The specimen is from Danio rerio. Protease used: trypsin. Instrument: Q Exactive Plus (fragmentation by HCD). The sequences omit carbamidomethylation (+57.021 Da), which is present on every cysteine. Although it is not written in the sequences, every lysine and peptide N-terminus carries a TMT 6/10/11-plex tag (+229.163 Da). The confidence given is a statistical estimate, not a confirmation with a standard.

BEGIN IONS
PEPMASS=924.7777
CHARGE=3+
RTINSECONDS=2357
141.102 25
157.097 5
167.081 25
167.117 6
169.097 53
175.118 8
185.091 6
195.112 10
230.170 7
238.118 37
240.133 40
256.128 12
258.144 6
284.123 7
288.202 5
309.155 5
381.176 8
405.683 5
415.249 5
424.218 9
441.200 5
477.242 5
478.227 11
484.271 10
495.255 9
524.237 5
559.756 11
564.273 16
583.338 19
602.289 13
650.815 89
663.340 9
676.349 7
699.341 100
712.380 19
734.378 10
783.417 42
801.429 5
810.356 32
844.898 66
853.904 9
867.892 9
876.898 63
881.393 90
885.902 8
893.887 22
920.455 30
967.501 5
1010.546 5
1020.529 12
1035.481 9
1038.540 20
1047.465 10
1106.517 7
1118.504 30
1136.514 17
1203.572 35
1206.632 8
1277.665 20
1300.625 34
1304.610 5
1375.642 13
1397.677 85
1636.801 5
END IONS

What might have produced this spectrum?
GQS(ph)VEAPSAPAAPPPADWAVSQSSR, 99%

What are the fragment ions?
internal AP-CO 141.102; internal PS-CO 157.097; internal PS-H2O 167.081; internal PP-CO 167.117; internal AP 169.097; y1 175.118; internal PS 185.091; internal PP 195.112; whole tag 230.170; internal APS-H2O 238.118; internal APA 240.133; internal APS 256.128; internal AVS 258.144; internal PAD 284.123; internal PPAD 381.176; b2 415.249; internal PSAPA 424.218; y4 477.242; internal PPPAD 478.227; b3-H3PO4 484.271; internal PSAPAA 495.255; y5 564.273; b4-H3PO4 583.338; y11²⁺ 602.289; y12²⁺ 650.815; y6 663.340; y13²⁺ 699.341; b5-H3PO4 712.380; y7 734.378; b6-H3PO4 783.417; b5 810.356; b6 881.393; y8 920.455; b8-H3PO4 967.501; y9 1035.481; b9-H3PO4 1038.540; b8-H2O 1047.465; y10 1106.517; b9-H2O 1118.504; b9 1136.514; y11 1203.572; b11-H3PO4 1206.632; b12-H3PO4 1277.665; y12 1300.625; b11 1304.610; b12 1375.642; y13 1397.677; y16 1636.801

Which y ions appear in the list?
y1, y4, y5, y6, y7, y8, y9, y10, y11, y12, y13 and y16.